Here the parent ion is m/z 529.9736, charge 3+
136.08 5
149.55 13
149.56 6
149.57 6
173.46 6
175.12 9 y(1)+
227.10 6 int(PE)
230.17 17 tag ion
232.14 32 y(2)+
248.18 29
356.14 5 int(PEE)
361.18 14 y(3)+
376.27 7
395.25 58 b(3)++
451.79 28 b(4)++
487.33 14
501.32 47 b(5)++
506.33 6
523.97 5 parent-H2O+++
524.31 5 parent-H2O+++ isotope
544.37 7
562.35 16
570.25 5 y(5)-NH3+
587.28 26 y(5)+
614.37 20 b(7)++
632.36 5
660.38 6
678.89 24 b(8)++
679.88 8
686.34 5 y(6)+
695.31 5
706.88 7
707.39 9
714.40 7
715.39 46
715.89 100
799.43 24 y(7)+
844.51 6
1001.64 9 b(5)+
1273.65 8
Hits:
* (tmt)-SK(tmt)DLVPEEGR (99%)
Mods: a TMT 6/10/11-plex tag on the N-terminus and a TMT 6/10/11-plex tag on K2 | Calculated mass: 1586.9034 Da | Precursor mass error: -2.8 ppm | Explained intensity: 51% | Protein: NADP-dependent oxidoreductase domain-containing protein (CTHT_0042070, G0SAF3)

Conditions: The sample comes from Thermochaetoides thermophila. Experimental condition: strain: CGMCC 3.17990; material: mycelium; medium: CCM medium; time: 3 days growth; temperature: 30, 50 and 55 °C mixed in one TMT set; fraction: 11. For digestion, trypsin was used. Acquisition: HCD on Q Exactive Plus.